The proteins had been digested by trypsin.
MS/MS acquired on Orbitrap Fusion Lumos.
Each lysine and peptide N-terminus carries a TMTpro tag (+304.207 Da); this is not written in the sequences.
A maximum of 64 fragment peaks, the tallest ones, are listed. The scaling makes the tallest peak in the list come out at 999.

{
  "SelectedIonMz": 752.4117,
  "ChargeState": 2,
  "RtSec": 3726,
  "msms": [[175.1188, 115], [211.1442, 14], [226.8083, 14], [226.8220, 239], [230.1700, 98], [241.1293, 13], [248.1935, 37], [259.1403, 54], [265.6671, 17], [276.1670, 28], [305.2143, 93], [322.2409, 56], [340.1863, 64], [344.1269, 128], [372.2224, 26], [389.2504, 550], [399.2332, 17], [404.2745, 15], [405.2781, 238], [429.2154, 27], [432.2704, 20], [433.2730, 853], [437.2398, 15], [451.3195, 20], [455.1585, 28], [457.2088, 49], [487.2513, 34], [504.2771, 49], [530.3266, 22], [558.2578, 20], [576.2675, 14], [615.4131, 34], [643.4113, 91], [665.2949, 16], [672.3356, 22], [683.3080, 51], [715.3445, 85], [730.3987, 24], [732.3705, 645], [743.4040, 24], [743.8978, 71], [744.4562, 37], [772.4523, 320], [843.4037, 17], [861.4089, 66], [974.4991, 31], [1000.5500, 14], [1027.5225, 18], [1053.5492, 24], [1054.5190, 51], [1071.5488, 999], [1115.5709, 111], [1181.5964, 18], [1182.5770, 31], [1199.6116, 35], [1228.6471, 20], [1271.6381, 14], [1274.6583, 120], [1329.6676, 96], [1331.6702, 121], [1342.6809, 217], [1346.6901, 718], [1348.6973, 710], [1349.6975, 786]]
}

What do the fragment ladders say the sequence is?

Charge 2+ and m/z 752.4117 put the neutral mass of the precursor at 1502.809 Da.

The y ladder begins at 19.018 (water plus a proton) and is read from the C-terminus:
y1 175.1188: +156.1010 = R
y2 276.1670: +101.0482 = T
y3 389.2504: +113.0834 = L/I
y4 504.2771: +115.0267 = D
y6 732.3705: +228.0934 = possibly D + L/I, or E + V, or M + P, or N + N
y7 861.4089: +129.0384 = E
y8 974.4991: +113.0902 = L/I
y9 1071.5488: +97.0497 = P
Subtract the last y ion from the whole peptide (MH+): 432.27 = Q with the terminal +304.21

In the b series, reading runs from the N-terminus and begins at a proton (1.007):
b1 433.2730: +432.2657 = Q with the terminal +304.21
b2 530.3266: +97.0536 = P
b3 643.4113: +113.0847 = L/I
b4 772.4523: +129.0410 = E
b6 1000.5500: +228.0977 = possibly D + L/I, or E + V, or M + P, or N + N
b7 1115.5709: +115.0209 = D
b8 1228.6471: +113.0762 = L/I
From the final b ion to the full peptide (MH+, water subtracted): 257.16 = possibly R + T

What the steps support is QPLE[228.0977 Da]DLTR; they leave the rest open. L stands for leucine or isoleucine, which have the same mass.

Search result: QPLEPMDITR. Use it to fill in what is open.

The gap of 228.0977 is PM, calculated 228.093.
The whole peptide comes to 1502.809 Da, against 1502.809 measured.

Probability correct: 99%
Fragment matches: y9 1071.55; b1 433.27; y6 732.37; y3 389.25; b4 772.45; a1 405.28; internal PMD 344.13; y1 175.12; b7 1115.57; cleaved tag 305.21; b3 643.41; y6-NH3 715.34; parent-NH3^2 743.90; y7 861.41; internal PLE 340.19; y2-NH3 259.14; internal PLEPMD 683.31; y9-NH3 1054.52; internal PMDI 457.21; y4 504.28; a4 744.46; a3 615.41; y4-NH3 487.25; y8 974.50; y2 276.17; y3-NH3 372.22; parent-H2O^2 743.40; b2 530.33; b8 1228.65; internal PMDIT 558.26; y7-H2O 843.40; internal PLEP 437.24; b6 1000.55; internal PL 211.14